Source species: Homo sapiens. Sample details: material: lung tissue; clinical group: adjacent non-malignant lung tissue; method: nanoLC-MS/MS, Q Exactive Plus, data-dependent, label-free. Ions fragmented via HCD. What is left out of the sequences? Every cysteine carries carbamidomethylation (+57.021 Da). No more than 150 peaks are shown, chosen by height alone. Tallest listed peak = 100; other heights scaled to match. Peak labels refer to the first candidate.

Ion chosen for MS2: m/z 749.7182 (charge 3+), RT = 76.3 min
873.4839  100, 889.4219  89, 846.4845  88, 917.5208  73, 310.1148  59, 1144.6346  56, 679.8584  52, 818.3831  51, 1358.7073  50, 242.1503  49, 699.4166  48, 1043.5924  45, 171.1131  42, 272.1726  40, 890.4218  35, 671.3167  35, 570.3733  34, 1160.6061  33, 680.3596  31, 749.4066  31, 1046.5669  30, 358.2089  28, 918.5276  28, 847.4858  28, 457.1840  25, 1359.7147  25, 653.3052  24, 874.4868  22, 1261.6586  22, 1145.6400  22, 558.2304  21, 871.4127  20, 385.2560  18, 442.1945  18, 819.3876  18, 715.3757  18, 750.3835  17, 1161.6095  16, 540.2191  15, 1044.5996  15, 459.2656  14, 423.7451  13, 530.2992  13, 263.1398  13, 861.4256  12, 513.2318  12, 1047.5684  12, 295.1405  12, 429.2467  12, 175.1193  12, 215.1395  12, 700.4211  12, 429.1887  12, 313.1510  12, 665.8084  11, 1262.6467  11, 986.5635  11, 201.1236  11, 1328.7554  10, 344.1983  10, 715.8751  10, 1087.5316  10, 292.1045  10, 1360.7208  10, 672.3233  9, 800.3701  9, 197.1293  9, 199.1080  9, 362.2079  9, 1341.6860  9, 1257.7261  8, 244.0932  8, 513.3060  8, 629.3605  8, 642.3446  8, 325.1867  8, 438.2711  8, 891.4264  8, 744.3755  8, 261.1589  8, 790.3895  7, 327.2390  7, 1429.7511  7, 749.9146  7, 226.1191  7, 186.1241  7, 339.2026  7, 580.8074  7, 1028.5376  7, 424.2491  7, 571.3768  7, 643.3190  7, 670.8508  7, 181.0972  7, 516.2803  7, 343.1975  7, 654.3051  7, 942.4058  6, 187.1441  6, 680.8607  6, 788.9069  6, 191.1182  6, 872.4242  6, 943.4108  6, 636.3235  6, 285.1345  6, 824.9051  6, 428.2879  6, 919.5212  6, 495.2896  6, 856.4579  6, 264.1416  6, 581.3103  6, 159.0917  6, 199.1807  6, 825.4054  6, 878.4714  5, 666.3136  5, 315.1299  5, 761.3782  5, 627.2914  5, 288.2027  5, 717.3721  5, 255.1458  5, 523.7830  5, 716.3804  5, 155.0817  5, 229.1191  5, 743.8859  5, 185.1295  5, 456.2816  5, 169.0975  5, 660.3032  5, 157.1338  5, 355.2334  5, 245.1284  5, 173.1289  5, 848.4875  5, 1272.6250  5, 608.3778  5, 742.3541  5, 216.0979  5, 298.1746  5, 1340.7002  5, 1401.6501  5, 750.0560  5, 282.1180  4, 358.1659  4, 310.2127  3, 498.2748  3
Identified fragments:
570.37,y5
699.42,y6
846.48,y7
423.75,y7(2+)
917.52,y8
459.27,y8(2+)
1046.57,y9
523.78,y9(2+)
1160.61,y10
580.81,y10(2+)
1261.66,y11
1358.71,y12
679.86,y12(2+)
1429.75,y13
715.38,y13(2+)
788.91,y14(2+)
310.11,b3
457.18,b4
558.23,b5
671.32,b6
818.38,b7
889.42,b8
1087.53,b10
665.81,b12(2+)
1401.65,b13
1340.70,y12-18
1341.69,y12-17
670.85,y12-18(2+)
292.10,b3-18
540.22,b5-18
653.31,b6-18
800.37,b7-18
871.41,b8-18
282.12,a3
429.19,a4
643.32,a6
790.39,a7
861.43,a8
169.10,int AP
171.11,int PT-28
181.10,int PT-18
187.14,int TL-28
197.13,int TL-18
199.11,int PT
215.14,int TL
216.10,int TN
244.09,int NE
261.16,int LF
285.13,int HF
295.14,int PTN-18
313.15,int PTN
315.13,int NEA
344.20,int FTL-18
362.21,int FTL
442.19,int PTNE
513.23,int PTNEA
660.30,int PTNEAF
424.25,y7(2+) isotope
571.38,y5 isotope
581.31,y10(2+) isotope
654.31,b6-18 isotope
666.31,b12(2+) isotope
672.32,b6 isotope
680.36,y12(2+) isotope
680.86,y12(2+) 2nd isotope
700.42,y6 isotope
715.88,y13(2+) isotope
716.38,y13(2+) 2nd isotope
819.39,b7 isotope
847.49,y7 isotope
848.49,y7 2nd isotope
890.42,b8 isotope
891.43,b8 2nd isotope
918.53,y8 isotope
1047.57,y9 isotope
1161.61,y10 isotope
1359.71,y12 isotope
1360.72,y12 2nd isotope
Best match: DGHFTLFAPTNEAFEKLPRG - high, 90%
Mods: none; Chemical formula: C103H151N27O30; Matched intensity: 63%; Cleavages seen: 13 of 19; Protein match: Periostin (POSTN, Q15063); Residues: 266-285